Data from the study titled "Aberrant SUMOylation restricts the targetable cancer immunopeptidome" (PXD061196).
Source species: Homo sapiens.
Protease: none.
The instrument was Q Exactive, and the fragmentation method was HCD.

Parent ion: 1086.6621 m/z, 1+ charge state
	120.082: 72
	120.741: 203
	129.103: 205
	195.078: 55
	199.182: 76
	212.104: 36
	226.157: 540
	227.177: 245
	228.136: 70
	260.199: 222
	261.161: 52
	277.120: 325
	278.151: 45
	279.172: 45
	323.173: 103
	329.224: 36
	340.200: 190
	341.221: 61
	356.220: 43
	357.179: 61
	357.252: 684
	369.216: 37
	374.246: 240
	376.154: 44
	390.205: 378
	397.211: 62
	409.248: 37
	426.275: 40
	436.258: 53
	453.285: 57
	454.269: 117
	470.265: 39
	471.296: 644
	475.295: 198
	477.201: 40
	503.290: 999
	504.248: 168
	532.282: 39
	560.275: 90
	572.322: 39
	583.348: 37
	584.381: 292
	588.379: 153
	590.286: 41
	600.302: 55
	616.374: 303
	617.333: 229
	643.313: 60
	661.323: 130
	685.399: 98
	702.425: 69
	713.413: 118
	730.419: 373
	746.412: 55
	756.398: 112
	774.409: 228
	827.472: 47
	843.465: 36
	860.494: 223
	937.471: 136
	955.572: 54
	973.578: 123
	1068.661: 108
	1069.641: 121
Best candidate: ILFEINPKL
Estimated confidence: confident
Lower-ranked matches: none
Formula: C53H87N11O13 | Calculated mass: 1085.6485 Da | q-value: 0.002 | Source protein: ATP-binding cassette sub-family A member 13 (ABCA13, Q86UQ4) | Location: 826-834 | Stretches of unproven order: none
Ions assigned:
120.082 F immonium
199.182 a2
212.104 NP internal
226.157 PK internal
227.177 b2
228.136 IN internal
260.199 y2
261.161 LF internal
277.120 FE internal
340.200 NPK internal
357.179 EIN internal
357.252 y3
374.246 b3
390.205 LFE internal
453.285 y4-H2O
454.269 y4-NH3
471.296 y4
475.295 a4
503.290 b4
504.248 FEIN internal
584.381 y5
588.379 a5
616.374 b5
702.425 a6
730.419 b6
827.472 b7
843.465 y7-NH3
860.494 y7
955.572 b8
973.578 y8
1068.661 p-H2O
1069.641 p-NH3